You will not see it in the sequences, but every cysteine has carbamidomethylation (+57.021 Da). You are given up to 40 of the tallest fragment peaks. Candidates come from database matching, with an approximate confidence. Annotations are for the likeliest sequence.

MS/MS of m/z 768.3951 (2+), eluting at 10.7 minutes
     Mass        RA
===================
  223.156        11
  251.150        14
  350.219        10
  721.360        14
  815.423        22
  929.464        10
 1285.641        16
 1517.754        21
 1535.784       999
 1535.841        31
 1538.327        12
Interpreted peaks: 815.423: y7; 929.464: y8 +N; 1285.641: y11 +VEQ; 251.150: b2 +HI; 350.219: b3 +V; 721.360: b6 +EQN; 223.156: a2; 1535.784: p
Proposed peptides:
1. HIVEQNPTAEELR (0.90)
Formula: C65H106N20O23 | Monoisotopic mass: 1534.7740 Da | Precursor mass error: +1.1 ppm | Bonds covered: 4 of 12 | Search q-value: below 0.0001 | Source protein: Arsenate reductase and related (Amuc_0237, B2UMD1) | Neutral mass: 1534.776 Da | Order not shown by the fragments: H1-I2, E4-Q5, P7-R13

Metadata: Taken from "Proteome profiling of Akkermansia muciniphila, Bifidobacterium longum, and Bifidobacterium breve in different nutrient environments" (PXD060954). Sample from Akkermansia muciniphila ATCC BAA-835. Recorded for this sample: strain: ATCC BAA-835; treatment: monoculture; medium: BHI base medium; material: cell pellet; time: 24 h. Proteins were subjected to digestion with trypsin. Source instrument: timsTOF Pro.